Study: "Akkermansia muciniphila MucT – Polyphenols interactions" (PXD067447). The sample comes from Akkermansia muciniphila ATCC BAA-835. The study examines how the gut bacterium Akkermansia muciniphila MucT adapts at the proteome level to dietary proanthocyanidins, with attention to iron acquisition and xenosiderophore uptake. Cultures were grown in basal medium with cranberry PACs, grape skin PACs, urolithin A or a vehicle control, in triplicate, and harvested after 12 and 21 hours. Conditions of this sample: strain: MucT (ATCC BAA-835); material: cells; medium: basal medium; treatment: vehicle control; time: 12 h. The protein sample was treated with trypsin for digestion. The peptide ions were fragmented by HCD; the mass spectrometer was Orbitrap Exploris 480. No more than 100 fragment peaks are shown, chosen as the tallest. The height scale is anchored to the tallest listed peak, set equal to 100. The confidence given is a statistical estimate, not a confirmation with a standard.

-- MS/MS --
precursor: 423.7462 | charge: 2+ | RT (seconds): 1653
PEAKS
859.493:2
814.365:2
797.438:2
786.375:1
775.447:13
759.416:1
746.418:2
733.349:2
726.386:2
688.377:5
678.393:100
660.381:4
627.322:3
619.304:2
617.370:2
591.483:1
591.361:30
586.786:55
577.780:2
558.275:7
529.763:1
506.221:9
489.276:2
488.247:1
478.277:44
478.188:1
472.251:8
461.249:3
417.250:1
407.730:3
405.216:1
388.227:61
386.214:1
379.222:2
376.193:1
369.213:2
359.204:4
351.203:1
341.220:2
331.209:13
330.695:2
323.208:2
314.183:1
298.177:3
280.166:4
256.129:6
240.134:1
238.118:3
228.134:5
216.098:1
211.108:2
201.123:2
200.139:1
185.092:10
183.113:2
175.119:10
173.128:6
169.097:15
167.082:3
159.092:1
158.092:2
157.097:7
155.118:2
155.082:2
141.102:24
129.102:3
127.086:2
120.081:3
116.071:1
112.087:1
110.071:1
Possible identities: {"APSLFGVR": "99%"}
Elemental formula: C39H63N11O10; Error: +2.3 ppm; Intensity explained: 74%; Backbone bonds with an ion: 6 of 7; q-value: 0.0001; Stretches of unproven order: G6-V7
Fragment annotation:
mz,ion
175.12,y1
331.21,y3
478.28,y4
591.36,y5
678.39,y6
775.45,y7
388.23,y7++
169.10,b2
256.13,b3
369.21,b4
158.09,y1-NH3
314.18,y3-NH3
461.25,y4-NH3
660.38,y6-H2O
330.70,y6-H2O++
379.22,y7-H2O++
238.12,b3-H2O
351.20,b4-H2O
141.10,a2
228.13,a3
341.22,a4
129.10,int GV-CO
157.10,int GV
167.08,int PS-H2O
173.13,int SL-CO
183.11,int SL-H2O
185.09,int PS
201.12,int SL
280.17,int PSL-H2O
298.18,int PSL
405.22,int SLFG
417.25,int LFGV
112.09,imm R-NH3
120.08,imm F